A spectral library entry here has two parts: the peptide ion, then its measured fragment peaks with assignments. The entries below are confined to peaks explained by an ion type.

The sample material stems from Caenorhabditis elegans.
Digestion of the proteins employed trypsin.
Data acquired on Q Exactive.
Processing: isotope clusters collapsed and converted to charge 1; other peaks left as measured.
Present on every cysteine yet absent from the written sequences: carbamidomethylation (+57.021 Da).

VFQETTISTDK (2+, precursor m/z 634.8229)
147.11 : 13 = y(1)
219.15 : 100 = a(2)
247.14 : 17 = b(2)
276.13 : 36 = internal-FQ
363.19 : 8 = y(3)
375.20 : 6 = b(3)
405.17 : 5 = internal-FQE
450.22 : 70 = y(4)
563.30 : 15 = y(5)
664.35 : 9 = y(6)
765.40 : 45 = y(7)
876.43 : 12 = y(8)-H2O
894.44 : 76 = y(8)
1004.49 : 52 = y(9)-H2O
1022.50 : 49 = y(9)
Conf.: confident

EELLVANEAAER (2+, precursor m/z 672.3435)
158.09 : 1 = y(1)-NH3
175.12 : 14 = y(1)
185.16 : 1 = internal-LV-CO
199.18 : 6 = internal-LL-CO
213.16 : 4 = internal-LV
216.10 : 3 = internal-NE-CO
226.08 : 2 = internal-NE-H2O
227.18 : 6 = internal-LL
231.10 : 12 = a(2)
241.08 : 12 = b(2)-H2O
243.13 : 2 = internal-EL
244.09 : 5 = internal-NE
259.09 : 48 = b(2)
304.16 : 2 = y(2)
315.13 : 1 = internal-ANE
354.17 : 23 = b(3)-H2O
372.18 : 35 = b(3)
375.20 : 3 = y(3)
446.23 : 9 = y(4)
457.26 : 2 = a(4)
467.25 : 8 = b(4)-H2O
485.26 : 8 = b(4)
575.28 : 5 = y(5)
689.32 : 25 = y(6)
743.33 : 1 = y(7)-NH3
760.36 : 100 = y(7)
859.43 : 86 = y(8)
972.51 : 38 = y(9)
1085.59 : 14 = y(10)
Conf.: confident

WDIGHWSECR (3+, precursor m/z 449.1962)
159.09 : 100 = Imm-W
167.09 : 4 = internal-GH-CO
175.12 : 30 = y(1)
195.09 : 20 = internal-GH
308.17 : 9 = internal-IGH
335.15 : 33 = y(2)
437.68 : 10 = y(6)^2
522.74 : 14 = y(8)^2
551.22 : 51 = y(4)
580.25 : 12 = y(9)^2
737.30 : 84 = y(5)
931.38 : 21 = y(7)
Conf.: confident

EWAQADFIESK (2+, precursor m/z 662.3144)
147.11 : 15 = y(1)
159.09 : 18 = Imm-W
200.10 : 42 = internal-AQ
234.14 : 59 = y(2)
288.13 : 78 = a(2)
298.12 : 100 = b(2)-H2O
316.13 : 24 = b(2)
363.19 : 67 = y(3)
369.15 : 26 = b(3)-H2O
386.18 : 19 = internal-WAQ
623.34 : 33 = y(5)
738.36 : 33 = y(6)
809.40 : 88 = y(7)
919.44 : 16 = y(8)-H2O
920.43 : 45 = y(8)-NH3
1008.50 : 73 = y(9)
Conf.: confident

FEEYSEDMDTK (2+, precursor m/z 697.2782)
147.11 : 22 = y(1)
248.16 : 28 = y(2)
249.12 : 100 = a(2)
277.12 : 65 = b(2)
738.30 : 13 = y(6)
825.33 : 14 = y(7)
988.39 : 38 = y(8)
1117.44 : 21 = y(9)
Conf.: confident

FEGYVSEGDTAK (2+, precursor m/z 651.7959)
147.11 : 15 = y(1)
249.12 : 100 = a(2)
277.12 : 70 = b(2)
319.20 : 14 = y(3)
334.14 : 31 = b(3)
491.24 : 8 = y(5)
707.32 : 66 = y(7)
806.39 : 54 = y(8)
1026.47 : 87 = y(10)
Conf.: confident